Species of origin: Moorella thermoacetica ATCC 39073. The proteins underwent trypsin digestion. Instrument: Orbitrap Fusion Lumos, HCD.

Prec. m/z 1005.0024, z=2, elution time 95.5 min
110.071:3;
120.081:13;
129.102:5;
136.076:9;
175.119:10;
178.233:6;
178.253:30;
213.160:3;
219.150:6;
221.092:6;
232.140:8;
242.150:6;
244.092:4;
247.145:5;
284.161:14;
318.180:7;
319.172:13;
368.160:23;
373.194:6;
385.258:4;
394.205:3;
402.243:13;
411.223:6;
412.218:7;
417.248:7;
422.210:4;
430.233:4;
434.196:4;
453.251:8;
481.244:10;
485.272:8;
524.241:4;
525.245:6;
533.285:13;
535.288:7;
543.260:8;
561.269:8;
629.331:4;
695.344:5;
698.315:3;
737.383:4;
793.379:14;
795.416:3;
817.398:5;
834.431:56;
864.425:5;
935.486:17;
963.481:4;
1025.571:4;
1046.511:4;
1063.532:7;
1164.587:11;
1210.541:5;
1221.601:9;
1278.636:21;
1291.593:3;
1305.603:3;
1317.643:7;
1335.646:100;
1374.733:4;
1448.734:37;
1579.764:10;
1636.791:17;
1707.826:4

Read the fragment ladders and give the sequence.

The precursor, m/z 1005.0024 with charge state 2+, has neutral mass 2007.990 Da.

Beginning at water plus a proton (19.018), read the y ions from the C-terminus:
y1 175.119: +156.101 = R
y2 232.140: +57.021 = G
y4 402.243: +170.103 = tentatively A + V, or G + L/I, order unknown
y5 533.285: +131.042 = M
y7 737.383: +204.098 = tentatively F + G, order unknown
y8 834.431: +97.048 = P
y9 935.486: +101.055 = T
y10 1063.532: +128.046 = Q
y11 1164.587: +101.055 = T
y12 1221.601: +57.014 = G
y13 1278.636: +57.035 = G
y14 1335.646: +57.010 = G
y15 1448.734: +113.088 = L/I
y16 1579.764: +131.030 = M
y17 1636.791: +57.027 = G
y18 1707.826: +71.035 = A
Difference between MH+ and the last y ion: 301.17 = unidentified residues

b ladder (N-terminus first), start = proton (1.007):
b? 430.233: +429.226 = unidentified residues
b? 561.269: +131.036 = M

Putting the steps together: [301.17 Da]AGMLGGGTQTP[204.098 Da]M[170.103 Da]GR. This is not a full sequence. Leu and Ile weigh the same, so both are written L.

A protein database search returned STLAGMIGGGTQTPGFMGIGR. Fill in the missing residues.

STL accounts for the 301.17 gap (calc. 301.164).
GF accounts for the 204.098 gap (calc. 204.090).
GI accounts for the 170.103 gap (calc. 170.106).
Peptide mass: 2007.987 Da (calculated).

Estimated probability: 0.99
Labelled peaks: {"imm. F": 120.08, "y1": 175.12, "y2": 232.14, "internal-LAG": 242.15, "b3-H2O": 284.16, "y4": 402.24, "b5-H2O": 412.22, "b5": 430.23, "y5": 533.29, "b6-H2O": 543.26, "b6": 561.27, "y7": 737.38, "y8-NH3": 817.40, "y8": 834.43, "y9": 935.49, "y10-NH3": 1046.51, "y10": 1063.53, "y11": 1164.59, "y12": 1221.60, "y13": 1278.64, "y14-H2O": 1317.64, "y14": 1335.65, "y15": 1448.73, "y16": 1579.76, "y17": 1636.79, "y18": 1707.83}